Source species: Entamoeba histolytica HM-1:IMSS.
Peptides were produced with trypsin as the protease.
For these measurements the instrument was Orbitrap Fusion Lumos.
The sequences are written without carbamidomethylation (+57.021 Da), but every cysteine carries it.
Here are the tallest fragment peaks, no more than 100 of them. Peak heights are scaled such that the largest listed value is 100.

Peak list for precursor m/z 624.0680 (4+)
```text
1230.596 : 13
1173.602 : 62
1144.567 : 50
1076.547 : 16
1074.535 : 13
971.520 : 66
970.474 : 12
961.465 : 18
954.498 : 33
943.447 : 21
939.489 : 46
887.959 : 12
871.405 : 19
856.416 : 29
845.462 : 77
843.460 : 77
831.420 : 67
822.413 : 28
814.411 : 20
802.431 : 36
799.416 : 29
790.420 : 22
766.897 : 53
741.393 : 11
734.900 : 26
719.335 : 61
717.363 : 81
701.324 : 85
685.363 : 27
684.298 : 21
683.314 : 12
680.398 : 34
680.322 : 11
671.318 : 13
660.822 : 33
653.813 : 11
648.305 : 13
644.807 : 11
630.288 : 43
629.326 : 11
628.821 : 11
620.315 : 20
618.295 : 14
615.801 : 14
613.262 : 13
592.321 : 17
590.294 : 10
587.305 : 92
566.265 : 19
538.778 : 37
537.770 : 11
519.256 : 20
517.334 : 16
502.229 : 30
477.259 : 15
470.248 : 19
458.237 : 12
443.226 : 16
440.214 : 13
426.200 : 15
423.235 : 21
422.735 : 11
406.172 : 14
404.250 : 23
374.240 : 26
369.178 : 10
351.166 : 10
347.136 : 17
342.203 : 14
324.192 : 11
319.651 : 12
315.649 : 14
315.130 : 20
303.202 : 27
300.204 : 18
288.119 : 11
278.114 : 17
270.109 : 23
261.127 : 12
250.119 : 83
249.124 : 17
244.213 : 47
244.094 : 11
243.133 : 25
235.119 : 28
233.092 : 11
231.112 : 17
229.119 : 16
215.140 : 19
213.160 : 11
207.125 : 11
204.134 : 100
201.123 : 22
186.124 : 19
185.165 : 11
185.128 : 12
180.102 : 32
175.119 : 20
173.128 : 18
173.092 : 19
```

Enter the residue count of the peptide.
It has 22 residues.

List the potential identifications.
{"EFKDQALEVLM(ox)PHHGELEAVGK": "99%"}

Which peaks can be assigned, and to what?
185.128 (internal AL), 185.165 (internal VL-CO), 186.124 (y2-H2O), 201.123 (internal EV-CO), 204.134 (y2), 207.125 (internal PH-CO), 213.160 (internal VL), 215.140 (internal LE-CO), 229.119 (internal EV), 235.119 (internal PH), 243.133 (internal LE), 244.094 (internal DQ), 249.124 (a2), 261.127 (internal LM(ox)), 303.202 (y3), 315.130 (internal DQA), 315.649 (b5-H2O^2), 324.192 (internal LEV-H2O), 342.203 (internal LEV), 351.166 (b6-H2O^2), 374.240 (y4), 443.226 (internal KDQA), 470.248 (y9^2), 502.229 (b4-H2O), 519.256 (internal FKDQ), 538.778 (y10^2), 587.305 (b10^2), 630.288 (b5-H2O), 648.305 (b5), 660.822 (b11^2), 685.363 (y13-CH4SO^2), 701.324 (b6-H2O), 717.363 (y13^2), 719.335 (b6), 734.900 (y14-CH4SO^2), 766.897 (y14^2), 799.416 (y15-CH4SO^2), 802.431 (y8), 814.411 (b7-H2O), 822.413 (y15-H2O^2), 831.420 (y15^2), 887.959 (y16^2), 939.489 (y9), 943.447 (b8-H2O), 961.465 (b8), 1076.547 (y10)

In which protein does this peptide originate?
ADF-H domain-containing protein (EHI_118750, C4LYM3), residues 92 to 113.

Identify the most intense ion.
Ion: y2. m/z: 204.134. Corresponds to the last 2 residues (GK), charge 1+.